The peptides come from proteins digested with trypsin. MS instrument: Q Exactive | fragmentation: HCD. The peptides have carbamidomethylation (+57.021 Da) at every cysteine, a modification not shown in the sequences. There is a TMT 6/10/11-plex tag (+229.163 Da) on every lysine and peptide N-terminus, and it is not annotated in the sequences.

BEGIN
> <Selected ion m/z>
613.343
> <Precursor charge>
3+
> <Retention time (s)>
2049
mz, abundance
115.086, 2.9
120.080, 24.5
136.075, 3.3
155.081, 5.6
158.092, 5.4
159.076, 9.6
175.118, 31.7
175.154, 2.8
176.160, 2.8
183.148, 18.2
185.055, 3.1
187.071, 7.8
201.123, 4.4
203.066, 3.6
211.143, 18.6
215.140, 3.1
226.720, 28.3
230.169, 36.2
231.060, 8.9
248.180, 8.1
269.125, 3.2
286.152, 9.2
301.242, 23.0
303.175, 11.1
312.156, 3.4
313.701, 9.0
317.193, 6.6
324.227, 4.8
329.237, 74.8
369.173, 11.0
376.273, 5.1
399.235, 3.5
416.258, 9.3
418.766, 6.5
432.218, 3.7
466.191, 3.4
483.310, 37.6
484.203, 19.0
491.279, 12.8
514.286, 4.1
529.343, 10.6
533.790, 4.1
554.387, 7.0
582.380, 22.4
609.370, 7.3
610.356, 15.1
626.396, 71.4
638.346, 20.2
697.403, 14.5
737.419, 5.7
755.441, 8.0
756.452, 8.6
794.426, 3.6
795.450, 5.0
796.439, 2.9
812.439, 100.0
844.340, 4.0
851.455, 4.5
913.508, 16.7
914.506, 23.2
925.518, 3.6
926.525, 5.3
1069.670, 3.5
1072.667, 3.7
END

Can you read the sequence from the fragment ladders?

Precursor at m/z 613.343 and 3+, hence neutral mass 1837.007 Da.

y ladder, starting at 19.018 for water plus a proton, read from the C-terminus:
y1 175.118: +156.100 = R
y2 303.175: +128.057 = Q
y3 416.258: +113.083 = L/I
y4 529.343: +113.085 = L/I
y5 626.396: +97.053 = P
y6 755.441: +129.045 = E
y8 913.508: +158.067 = a gap, perhaps A + S, or G + T
Remainder from the last y ion to MH+: 924.51 = an open gap

b series | from N-terminus | start H+ (1.007):
b1 329.237: +328.230 = V with the terminal +229.16
b3 483.310: +154.073 = a gap, perhaps G + P
b4 582.380: +99.070 = V
b5 697.403: +115.023 = D
b6 812.439: +115.036 = D
b7 925.518: +113.079 = L/I

Result: V[154.073 Da]VDDL[158.067 Da]EPLLQR, incomplete where a mass is shown. L stands for leucine or isoleucine, which have the same mass.

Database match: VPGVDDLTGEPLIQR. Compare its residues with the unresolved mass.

154.073: PG, 154.074 by calculation
158.067: TG, 158.069 by calculation
Peptide mass: 1837.015 Da (calculated).

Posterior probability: 99%
Identified fragments: PG internal 155.081 | y1-17 158.092 | TG internal 159.076 | y1 175.118 | PL-28 internal 183.148 | GE internal 187.071 | DD-28 internal 203.066 | PL internal 211.143 | LT internal 215.140 | tag ion 230.169 | DD internal 231.060 | y2-17 286.152 | a1 301.242 | y2 303.175 | y5^2+ 313.701 | PLI internal 324.227 | b1 329.237 | PGVD internal 369.173 | y3-17 399.235 | y3 416.258 | b3 483.310 | PGVDD internal 484.203 | y4 529.343 | a4 554.387 | b4 582.380 | y5-17 609.370 | y5 626.396 | b5 697.403 | y6-18 737.419 | y6 755.441 | b6-18 794.426 | b6 812.439 | y8 913.508 | b7 925.518